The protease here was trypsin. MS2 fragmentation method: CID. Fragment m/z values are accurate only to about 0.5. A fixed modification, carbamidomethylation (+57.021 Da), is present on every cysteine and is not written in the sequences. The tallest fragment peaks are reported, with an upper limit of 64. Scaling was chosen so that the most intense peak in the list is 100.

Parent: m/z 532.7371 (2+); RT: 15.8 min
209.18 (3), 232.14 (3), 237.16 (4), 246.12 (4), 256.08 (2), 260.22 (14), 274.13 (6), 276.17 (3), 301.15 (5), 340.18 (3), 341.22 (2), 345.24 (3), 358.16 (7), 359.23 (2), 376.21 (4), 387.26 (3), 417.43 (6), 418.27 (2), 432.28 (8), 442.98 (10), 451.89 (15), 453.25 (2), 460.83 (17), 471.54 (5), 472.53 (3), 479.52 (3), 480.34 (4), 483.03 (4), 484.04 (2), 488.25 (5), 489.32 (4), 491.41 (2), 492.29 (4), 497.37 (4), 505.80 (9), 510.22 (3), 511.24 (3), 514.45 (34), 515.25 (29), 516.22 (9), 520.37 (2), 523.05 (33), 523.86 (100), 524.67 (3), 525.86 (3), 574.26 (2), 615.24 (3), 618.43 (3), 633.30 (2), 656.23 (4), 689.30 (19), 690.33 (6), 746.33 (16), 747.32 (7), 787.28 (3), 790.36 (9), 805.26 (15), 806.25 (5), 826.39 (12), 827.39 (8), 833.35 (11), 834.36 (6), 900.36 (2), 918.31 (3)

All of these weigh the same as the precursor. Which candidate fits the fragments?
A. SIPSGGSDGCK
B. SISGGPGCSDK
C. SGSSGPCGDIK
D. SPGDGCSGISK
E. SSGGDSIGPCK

(C)
b and y ions matched in the spectrum: 5 for A, 4 for B, 14 for C, 5 for D and 8 for E.

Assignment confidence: very high
Peak annotations: 260.22 -> y2, 432.28 -> y4, 689.30 -> y6, 746.33 -> y7, 833.35 -> y8, 460.83 -> y9^2+, 232.14 -> b3, 376.21 -> b5, 633.30 -> b7, 805.26 -> b9, 918.31 -> b10, 574.26 -> y5-H2O, 451.89 -> y9-H2O^2+, 301.15 -> b4-H2O, 615.24 -> b7-H2O, 787.28 -> b9-H2O, 900.36 -> b10-H2O, 523.86 -> precursor-H2O^2+, 747.32 -> y7 isotope, 806.25 -> b9 isotope, 834.36 -> y8 isotope